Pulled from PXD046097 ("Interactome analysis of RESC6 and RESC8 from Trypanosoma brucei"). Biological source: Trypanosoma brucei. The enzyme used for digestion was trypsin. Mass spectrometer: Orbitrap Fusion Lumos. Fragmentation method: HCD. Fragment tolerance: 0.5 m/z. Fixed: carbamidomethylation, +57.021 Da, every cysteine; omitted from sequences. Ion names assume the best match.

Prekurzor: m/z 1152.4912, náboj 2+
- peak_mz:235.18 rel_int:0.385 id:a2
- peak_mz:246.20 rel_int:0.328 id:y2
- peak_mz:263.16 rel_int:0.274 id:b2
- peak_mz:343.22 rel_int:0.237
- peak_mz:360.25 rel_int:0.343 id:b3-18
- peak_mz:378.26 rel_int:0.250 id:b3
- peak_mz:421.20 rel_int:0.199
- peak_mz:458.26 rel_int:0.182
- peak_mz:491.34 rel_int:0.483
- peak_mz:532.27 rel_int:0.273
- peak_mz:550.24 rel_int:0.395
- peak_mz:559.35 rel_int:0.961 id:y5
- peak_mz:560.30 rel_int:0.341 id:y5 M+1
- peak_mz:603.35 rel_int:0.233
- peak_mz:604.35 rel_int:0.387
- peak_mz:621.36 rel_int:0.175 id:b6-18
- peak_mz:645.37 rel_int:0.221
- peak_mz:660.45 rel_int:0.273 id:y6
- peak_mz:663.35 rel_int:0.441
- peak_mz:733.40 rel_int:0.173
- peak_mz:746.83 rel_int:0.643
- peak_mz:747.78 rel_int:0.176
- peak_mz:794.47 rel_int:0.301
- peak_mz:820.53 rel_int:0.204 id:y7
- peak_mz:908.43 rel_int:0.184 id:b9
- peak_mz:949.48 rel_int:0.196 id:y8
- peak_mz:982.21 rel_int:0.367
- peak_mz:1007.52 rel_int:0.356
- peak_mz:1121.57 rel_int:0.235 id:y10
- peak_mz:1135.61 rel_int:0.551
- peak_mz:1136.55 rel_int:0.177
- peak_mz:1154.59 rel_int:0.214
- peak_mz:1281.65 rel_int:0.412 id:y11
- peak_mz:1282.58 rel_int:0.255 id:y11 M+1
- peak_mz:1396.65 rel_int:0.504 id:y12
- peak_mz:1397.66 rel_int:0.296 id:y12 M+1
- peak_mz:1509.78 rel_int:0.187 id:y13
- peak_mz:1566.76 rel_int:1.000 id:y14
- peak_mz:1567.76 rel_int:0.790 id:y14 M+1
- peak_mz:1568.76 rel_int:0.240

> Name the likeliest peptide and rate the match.
YVDSSSVGLDCGDECTPSEVK (99%)

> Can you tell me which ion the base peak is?
It is y14 at m/z 1566.76: the last 14 residues (GLDCGDECTPSEVK), charge 1+.

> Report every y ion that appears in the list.
y2, y5, y6, y7, y8, y10, y11, y12, y13 and y14.